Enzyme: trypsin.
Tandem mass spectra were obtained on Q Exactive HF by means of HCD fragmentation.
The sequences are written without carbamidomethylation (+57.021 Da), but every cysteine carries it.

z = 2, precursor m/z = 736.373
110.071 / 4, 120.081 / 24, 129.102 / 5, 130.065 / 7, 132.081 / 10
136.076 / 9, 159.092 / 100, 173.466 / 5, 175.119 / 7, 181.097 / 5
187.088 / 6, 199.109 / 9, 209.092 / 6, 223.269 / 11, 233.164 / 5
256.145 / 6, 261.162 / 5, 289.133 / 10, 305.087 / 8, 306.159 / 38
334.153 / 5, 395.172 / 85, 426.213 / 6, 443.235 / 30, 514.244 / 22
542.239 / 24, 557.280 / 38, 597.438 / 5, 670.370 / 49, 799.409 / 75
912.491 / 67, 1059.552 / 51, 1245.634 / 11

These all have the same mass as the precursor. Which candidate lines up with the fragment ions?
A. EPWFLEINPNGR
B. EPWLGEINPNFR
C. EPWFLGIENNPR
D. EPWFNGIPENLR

A - EPWFLEINPNGR. b and y ions matched to peaks: 8 for A, 3 for B, 5 for C and 4 for D.

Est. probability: 0.99
Peaks accounted for: 120.081: imm F; 159.092: imm W; 175.119: y1; 199.109: a2; 209.092: b2-H2O; 233.164: internal FL-CO; 261.162: internal FL; 306.159: internal WF-CO; 334.153: internal WF; 395.172: b3-H2O; 426.213: y4-NH3; 443.235: y4; 542.239: b4-H2O; 557.280: y5; 670.370: y6; 799.409: y7; 912.491: y8; 1059.552: y9; 1245.634: y10